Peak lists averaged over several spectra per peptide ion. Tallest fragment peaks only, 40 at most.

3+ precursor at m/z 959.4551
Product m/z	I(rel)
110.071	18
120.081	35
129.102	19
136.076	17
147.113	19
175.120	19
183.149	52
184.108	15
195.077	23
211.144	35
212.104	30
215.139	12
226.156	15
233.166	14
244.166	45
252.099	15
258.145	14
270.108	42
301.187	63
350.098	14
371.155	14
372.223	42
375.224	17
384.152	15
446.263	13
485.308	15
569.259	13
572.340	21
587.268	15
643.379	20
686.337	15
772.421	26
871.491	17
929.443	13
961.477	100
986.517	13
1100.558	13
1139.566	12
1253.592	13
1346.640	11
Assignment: NPGDEPIFTSTLELDM[Oxidation]NDVEASLAGPK - high
Chemical formula: C123H194N30O47S | Monoisotopic mass: 2875.3433 Da | Intensity explained: 65% | Residues whose order the peaks leave open: N1-P2, G3-D4, E5-M16
Peak labels:
m/z 120.081: F immonium
m/z 129.102: y1-H2O
m/z 147.113: y1
m/z 183.149: int(PI-CO)
m/z 184.108: a2
m/z 195.077: b2-NH3
m/z 211.144: int(PI)
m/z 212.104: b2
m/z 215.139: int(TL)
m/z 226.156: y2-H2O
m/z 244.166: y2
m/z 252.099: b3-NH3
m/z 270.108: int(PGD)
m/z 301.187: y3
m/z 372.223: y4
m/z 384.152: b4
m/z 485.308: y5
m/z 572.340: y6
m/z 643.379: y7
m/z 772.421: y8
m/z 871.491: y9
m/z 986.517: y10
m/z 1100.558: y11

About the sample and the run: Material from Escherichia coli was analysed. These are HCD spectra.